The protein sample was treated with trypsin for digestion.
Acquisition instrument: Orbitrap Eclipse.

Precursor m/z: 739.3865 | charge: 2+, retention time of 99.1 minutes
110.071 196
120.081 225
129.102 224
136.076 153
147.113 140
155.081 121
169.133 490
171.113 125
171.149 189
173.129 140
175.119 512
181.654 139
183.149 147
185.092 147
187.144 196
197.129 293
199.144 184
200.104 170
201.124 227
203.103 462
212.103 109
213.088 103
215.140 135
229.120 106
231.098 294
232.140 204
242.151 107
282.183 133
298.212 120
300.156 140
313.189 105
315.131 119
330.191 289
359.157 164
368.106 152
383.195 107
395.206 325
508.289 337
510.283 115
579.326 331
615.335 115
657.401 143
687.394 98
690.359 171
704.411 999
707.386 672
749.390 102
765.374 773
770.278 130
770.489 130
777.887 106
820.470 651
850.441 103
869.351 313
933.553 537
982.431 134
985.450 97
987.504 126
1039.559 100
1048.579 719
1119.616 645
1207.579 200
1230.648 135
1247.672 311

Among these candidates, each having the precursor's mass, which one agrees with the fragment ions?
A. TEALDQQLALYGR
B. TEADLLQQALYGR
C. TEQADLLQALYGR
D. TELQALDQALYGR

C.

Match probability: 99%
Assigned peaks: {"y9": 1048.58, "y6": 707.39, "y7": 820.47, "y10": 1119.62, "y8": 933.55, "y1": 175.12, "a2": 203.10, "y4": 508.29, "y5": 579.33, "y3": 395.21, "y11": 1247.67, "b2": 231.10, "internal-DL-CO": 201.12, "y2": 232.14, "y6-NH3": 690.36, "internal-QA": 200.10, "b3": 359.16, "Y immonium": 136.08, "internal-ADL": 300.16, "y11-NH3": 1230.65, "internal-QAD": 315.13, "y11-H2O++": 615.34, "internal-LQ": 242.15, "internal-DL": 229.12, "internal-LQA": 313.19, "b2-H2O": 213.09}